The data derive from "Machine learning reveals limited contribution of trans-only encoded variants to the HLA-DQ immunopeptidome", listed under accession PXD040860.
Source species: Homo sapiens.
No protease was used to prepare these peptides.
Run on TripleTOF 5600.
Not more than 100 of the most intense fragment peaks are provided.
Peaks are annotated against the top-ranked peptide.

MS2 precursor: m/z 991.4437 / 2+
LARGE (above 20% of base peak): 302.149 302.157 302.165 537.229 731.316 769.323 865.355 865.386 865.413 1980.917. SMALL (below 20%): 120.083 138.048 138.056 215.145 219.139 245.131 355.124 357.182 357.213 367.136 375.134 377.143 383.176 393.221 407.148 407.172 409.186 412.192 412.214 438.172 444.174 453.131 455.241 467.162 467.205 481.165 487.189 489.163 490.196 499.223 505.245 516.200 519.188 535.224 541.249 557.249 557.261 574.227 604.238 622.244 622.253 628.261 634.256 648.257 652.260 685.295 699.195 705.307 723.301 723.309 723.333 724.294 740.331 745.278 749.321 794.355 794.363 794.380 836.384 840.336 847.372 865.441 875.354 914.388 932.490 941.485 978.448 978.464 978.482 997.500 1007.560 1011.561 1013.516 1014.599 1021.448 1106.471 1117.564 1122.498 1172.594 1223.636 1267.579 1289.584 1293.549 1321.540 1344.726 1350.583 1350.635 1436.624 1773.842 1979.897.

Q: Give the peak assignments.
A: 302.149 y2, 367.136 b4, 438.172 b5, 537.229 b6, 652.260 b7, 723.309 b8, 794.355 b9, 865.386 b10, 978.464 b11, 1350.583 b14, 412.192 y3-H2O, 634.256 b7-H2O, 705.307 b8-H2O, 847.372 b10-H2O, 357.182 int IQD, 444.174 int QDEA

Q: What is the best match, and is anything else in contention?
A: DGGHAVDAAAIQDEAMQPW - 0.99

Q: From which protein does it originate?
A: Galactosylceramide sulfotransferase (GAL3ST1, Q99999), residues 347 to 365.

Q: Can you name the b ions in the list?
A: b4, b5, b6, b7, b8, b9, b10, b11 and b14.

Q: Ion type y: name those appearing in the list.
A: y2.

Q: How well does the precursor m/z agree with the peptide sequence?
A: m/z calculated: 991.4391. Resulting error: +4.7 ppm.